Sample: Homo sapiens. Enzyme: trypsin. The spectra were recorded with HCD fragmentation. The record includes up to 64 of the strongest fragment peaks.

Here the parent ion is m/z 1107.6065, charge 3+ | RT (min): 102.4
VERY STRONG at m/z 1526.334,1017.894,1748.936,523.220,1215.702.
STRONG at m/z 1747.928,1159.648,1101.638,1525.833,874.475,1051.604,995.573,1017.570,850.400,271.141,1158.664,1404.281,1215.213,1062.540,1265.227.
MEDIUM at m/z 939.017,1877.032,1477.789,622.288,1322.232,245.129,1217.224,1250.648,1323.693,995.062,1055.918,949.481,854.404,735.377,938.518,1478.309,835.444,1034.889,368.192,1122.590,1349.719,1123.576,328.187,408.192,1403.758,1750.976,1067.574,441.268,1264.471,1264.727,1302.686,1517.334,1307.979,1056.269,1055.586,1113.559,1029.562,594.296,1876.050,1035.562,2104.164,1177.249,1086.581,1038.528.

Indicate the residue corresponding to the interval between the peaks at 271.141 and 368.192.
The distance between the peaks is 97.051, which fits the residue mass of proline (P), 97.053.

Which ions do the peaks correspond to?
{"y6+": 835.444, "y8+": 1035.562, "y9+": 1122.590, "y10+": 1250.648, "y11+": 1349.719, "y15+": 1747.928, "y15++": 874.475, "y16+": 1876.050, "y16++": 938.518, "y17++": 995.062, "y18++": 1051.604, "y20++": 1158.664, "y22++": 1264.727, "y23++": 1322.232, "y24++": 1403.758, "y26++": 1525.833, "b2+": 271.141, "b3+": 368.192, "y26-NH3++": 1517.334, "internal-DVL": 328.187, "internal-PFY": 408.192, "internal-LDVL": 441.268, "internal-PFYD": 523.220, "internal-PFYDV": 622.288, "internal-PFYDVL": 735.377, "y16++ iso1": 939.017, "y22++ iso1": 1265.227, "y26++ iso1": 1526.334, "y15+ iso1": 1748.936}

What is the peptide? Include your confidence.
(+43.01)-NLPFYDVLDVLIKPTSLVQSSIQRFQEK
Confidence: 99%

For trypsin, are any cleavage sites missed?
Cleavage was missed after R24, for a total of 1.

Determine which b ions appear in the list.
b2 and b3.

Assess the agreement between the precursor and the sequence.
Calc. m/z 1107.6012, error +4.8 ppm.

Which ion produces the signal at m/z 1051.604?
Ion: y18++. m/z: 1051.604. Corresponds to the last 18 residues (LIKPTSLVQSSIQRFQEK), charge 2+.